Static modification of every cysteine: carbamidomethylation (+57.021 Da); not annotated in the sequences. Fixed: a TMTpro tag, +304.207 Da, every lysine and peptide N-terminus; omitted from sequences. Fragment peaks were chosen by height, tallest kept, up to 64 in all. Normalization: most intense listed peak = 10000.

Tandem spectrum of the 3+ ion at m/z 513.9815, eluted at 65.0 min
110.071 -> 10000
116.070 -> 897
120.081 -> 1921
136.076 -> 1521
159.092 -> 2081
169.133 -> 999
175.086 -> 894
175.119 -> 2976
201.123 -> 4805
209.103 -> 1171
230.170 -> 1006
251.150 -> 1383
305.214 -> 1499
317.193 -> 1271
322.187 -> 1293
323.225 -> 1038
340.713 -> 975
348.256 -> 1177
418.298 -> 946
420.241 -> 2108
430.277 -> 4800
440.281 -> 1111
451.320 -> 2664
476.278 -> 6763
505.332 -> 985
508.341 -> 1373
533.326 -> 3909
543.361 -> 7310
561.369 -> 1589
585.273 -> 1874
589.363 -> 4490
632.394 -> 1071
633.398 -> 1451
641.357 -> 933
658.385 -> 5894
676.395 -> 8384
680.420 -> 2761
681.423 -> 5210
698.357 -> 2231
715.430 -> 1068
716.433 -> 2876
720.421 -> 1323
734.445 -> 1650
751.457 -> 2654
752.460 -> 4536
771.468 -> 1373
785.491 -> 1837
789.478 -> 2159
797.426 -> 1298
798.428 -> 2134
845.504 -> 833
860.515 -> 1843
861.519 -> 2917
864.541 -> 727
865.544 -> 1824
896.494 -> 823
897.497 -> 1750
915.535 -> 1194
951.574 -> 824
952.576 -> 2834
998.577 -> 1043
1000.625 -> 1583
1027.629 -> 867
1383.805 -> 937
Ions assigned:
ion	m/z
y1	175.119
y3	317.193
y4	430.277
y5	543.361
y6	680.420
y6++	340.713
y7	751.457
y8	864.541
y9	951.574
b2	476.278
b3	589.363
b4	676.395
b5	789.478
b6	860.515
b4-H2O	658.385
b5-H2O	771.468
a3	561.369
internal-IS	201.123
internal-AH	209.103
internal-HL	251.150
internal-IAH	322.187
immonium H	110.071
cleaved tag	305.214
Suggested sequence: GNISIAHLLAAR
P(correct): 99%
Modified residues: only the fixed ones; Error: +0.6 ppm; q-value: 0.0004; Measured neutral mass: 1538.923 Da; Residues whose order the peaks leave open: G1-N2

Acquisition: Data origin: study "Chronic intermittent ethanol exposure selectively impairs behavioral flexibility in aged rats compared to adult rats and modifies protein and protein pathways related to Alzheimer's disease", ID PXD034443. Source species: Rattus norvegicus. Recorded for this sample: material: hippocampus; time: young adult (8 weeks old at start); tmt mix: ethanol gavage and water gavage rats; fraction: 19. The digesting enzyme was trypsin. The mass spectrometer used for acquisition was Q Exactive HF.